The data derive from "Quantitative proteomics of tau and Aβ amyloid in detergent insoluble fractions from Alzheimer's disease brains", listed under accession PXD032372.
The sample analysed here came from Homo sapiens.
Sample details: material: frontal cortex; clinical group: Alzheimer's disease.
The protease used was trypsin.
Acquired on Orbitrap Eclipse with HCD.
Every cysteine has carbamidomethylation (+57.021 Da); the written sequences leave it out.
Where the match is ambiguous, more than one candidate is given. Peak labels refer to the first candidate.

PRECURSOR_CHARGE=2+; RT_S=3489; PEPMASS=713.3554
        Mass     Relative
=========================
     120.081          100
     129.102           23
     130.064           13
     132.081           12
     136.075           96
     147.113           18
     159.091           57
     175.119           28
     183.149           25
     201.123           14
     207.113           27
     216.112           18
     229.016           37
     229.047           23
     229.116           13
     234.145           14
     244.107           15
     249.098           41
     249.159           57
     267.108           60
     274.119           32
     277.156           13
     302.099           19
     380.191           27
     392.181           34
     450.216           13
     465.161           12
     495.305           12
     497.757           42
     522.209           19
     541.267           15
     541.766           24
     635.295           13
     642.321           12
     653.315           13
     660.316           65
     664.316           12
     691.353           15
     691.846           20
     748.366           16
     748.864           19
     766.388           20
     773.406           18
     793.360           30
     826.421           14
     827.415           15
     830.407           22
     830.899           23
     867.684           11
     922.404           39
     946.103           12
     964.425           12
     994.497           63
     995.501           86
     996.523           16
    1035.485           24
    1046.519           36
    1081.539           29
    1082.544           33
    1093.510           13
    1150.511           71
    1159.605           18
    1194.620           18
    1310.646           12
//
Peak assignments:
m/z 147.113: y1 +K
m/z 234.145: y2 +S
m/z 660.316: y6
m/z 773.406: y7 +L
m/z 1046.519: y9 +CL
m/z 1159.605: y10 +I
m/z 267.108: b2 +EH
m/z 380.191: b3 +I
m/z 653.315: b5 +CL
m/z 766.388: b6 +L
m/z 1093.510: b9 +PDD
m/z 129.102: y1-H2O
m/z 249.098: b2-H2O
m/z 522.209: b4-H2O
m/z 635.295: b5-H2O
Peptide candidates:
1) EHICLLPDDVSK (prob. 0.99)
PTMs: only the fixed ones
Elemental formula: C61H100N16O21S
Calculated mass: 1424.6970 Da
Matched intensity: 22%
Backbone bonds with an ion: 7 of 11
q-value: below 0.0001
Protein: Nesprin-1 (SYNE1, Q8NF91)
Position in protein: 4480-4491
Protein's organism: Homo sapiens